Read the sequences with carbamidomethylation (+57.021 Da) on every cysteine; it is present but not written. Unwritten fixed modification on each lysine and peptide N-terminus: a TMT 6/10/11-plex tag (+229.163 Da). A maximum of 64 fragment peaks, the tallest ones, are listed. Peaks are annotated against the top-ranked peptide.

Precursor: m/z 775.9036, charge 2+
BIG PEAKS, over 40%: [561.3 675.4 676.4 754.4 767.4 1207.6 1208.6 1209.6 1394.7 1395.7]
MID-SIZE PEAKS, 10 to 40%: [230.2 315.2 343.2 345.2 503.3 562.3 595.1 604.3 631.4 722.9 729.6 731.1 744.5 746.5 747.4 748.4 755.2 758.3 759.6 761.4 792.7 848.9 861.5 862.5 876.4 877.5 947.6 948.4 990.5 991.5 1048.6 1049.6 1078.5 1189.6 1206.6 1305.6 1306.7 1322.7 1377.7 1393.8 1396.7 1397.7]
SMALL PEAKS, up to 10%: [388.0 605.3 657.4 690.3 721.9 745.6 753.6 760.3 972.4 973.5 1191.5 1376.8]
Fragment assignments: 315.2 [a1] | 343.2 [b1] | 345.2 [y3] | 503.3 [b2] | 561.3 [y5] | 562.3 [y5 isotope] | 604.3 [b3] | 657.4 [b4-H2O] | 675.4 [b4] | 690.3 [y6] | 746.5 [a5] | 760.3 [y7-NH3] | 861.5 [b6] | 876.4 [y8] | 947.6 [y9] | 972.4 [b7-H2O] | 990.5 [b7] | 1048.6 [y10] | 1191.5 [y11-NH3] | 1206.6 [b9] | 1208.6 [y11] | 1305.6 [b10] | 1376.8 [b11]
Peptide call: LCTAVSESEVAR
Certainty: near certain, 99%
Chemical formula: C61[13C]4H112N17[15N]O23S
Calculated monoisotopic mass: 1549.7973 Da
Precursor mass error: -3.0 ppm
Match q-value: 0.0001
From protein: Mitochondrial-processing peptidase subunit beta (Pmpcb, Q03346)
Observed mass: 1549.793 Da
Order not fixed by the main ion series: V5-S6, S8-E9

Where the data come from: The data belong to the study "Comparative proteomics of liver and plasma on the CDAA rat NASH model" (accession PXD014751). Organism(s): Rattus norvegicus. Sample details: strain: Han Wistar (RjHan:WI); time: 12 weeks on diet; diet: CDAA and CSAA animals mixed in one TMT plex. The proteins underwent trypsin digestion. Fragmentation was carried out by CID, with Orbitrap Fusion Lumos as the instrument. Expect fragment mass errors of up to 0.5 m/z.